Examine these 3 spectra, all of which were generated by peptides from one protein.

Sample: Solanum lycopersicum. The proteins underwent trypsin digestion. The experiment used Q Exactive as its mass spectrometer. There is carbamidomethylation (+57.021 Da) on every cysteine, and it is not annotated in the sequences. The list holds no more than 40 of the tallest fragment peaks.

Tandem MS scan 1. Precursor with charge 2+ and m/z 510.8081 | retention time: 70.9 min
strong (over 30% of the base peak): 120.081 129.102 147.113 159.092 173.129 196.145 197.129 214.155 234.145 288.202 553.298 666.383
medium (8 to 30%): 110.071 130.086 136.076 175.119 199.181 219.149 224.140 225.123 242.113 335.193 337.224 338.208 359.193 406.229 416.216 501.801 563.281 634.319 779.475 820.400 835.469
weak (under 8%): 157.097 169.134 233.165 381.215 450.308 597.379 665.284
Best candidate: QLILFATSK
Confidence in the match: firm
Also possible: nothing close
Annotated peaks: immonium F = 120.081, y1-18 = 129.102, y1-17 = 130.086, y1 = 147.113, a2 = 214.155, b2-18 = 224.140, b2-17 = 225.123, y2 = 234.145, y3 = 335.193, b3-18 = 337.224, b3-17 = 338.208, y4 = 406.229, b4-18 = 450.308, precursor-18^2 = 501.801, y5 = 553.298, b5-18 = 597.379, y6 = 666.383, y7 = 779.475

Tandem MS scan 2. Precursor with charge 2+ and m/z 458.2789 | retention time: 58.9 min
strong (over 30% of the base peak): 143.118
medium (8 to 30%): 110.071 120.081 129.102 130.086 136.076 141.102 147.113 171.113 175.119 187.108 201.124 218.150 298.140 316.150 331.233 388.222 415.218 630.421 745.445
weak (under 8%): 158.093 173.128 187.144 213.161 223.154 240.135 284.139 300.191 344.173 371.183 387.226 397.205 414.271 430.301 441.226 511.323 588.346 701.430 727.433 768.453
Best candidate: GIDSLVIAK
Confidence in the match: firm
Also possible: nothing close
Annotated peaks: y1-18 = 129.102, y1-17 = 130.086, a2 = 143.118, y1 = 147.113, b2 = 171.113, y2-17 = 201.124, internal-LV = 213.161, y2 = 218.150, internal-IDS-18 = 298.140, internal-SLV = 300.191, internal-IDS = 316.150, y3 = 331.233, internal-DSLV = 415.218, y4 = 430.301, y6 = 630.421, y7-18 = 727.433, y7 = 745.445

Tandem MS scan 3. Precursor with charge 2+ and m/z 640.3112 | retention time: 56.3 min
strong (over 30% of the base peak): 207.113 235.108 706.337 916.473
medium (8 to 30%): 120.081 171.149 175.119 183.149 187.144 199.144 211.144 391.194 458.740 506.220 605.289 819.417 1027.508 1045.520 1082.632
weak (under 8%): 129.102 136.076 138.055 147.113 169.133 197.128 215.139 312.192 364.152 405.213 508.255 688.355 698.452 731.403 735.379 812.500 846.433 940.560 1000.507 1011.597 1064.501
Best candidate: SFEPITVDTDR
Confidence in the match: firm
Also possible: nothing close
Annotated peaks: immonium F = 120.081, y1 = 175.119, internal-PI-28 = 183.149, internal-IT-28 = 187.144, internal-IT-18 = 197.128, a2 = 207.113, internal-PI = 211.144, internal-IT = 215.139, b2 = 235.108, internal-PIT = 312.192, b3 = 364.152, y3 = 391.194, y8^2 = 458.740, y4 = 506.220, y5 = 605.289, y6 = 706.337, y7 = 819.417, y8 = 916.473, y9-18 = 1027.508, y9 = 1045.520

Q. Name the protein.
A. Protein disulfide-isomerase (LOC101257163, A0A3Q7G4E2).

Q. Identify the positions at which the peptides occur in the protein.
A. QLILFATSK (313-321), GIDSLVIAK (469-477), SFEPITVDTDR (505-515).

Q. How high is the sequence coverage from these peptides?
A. The protein has 563 residues and they cover 29 of them (5%).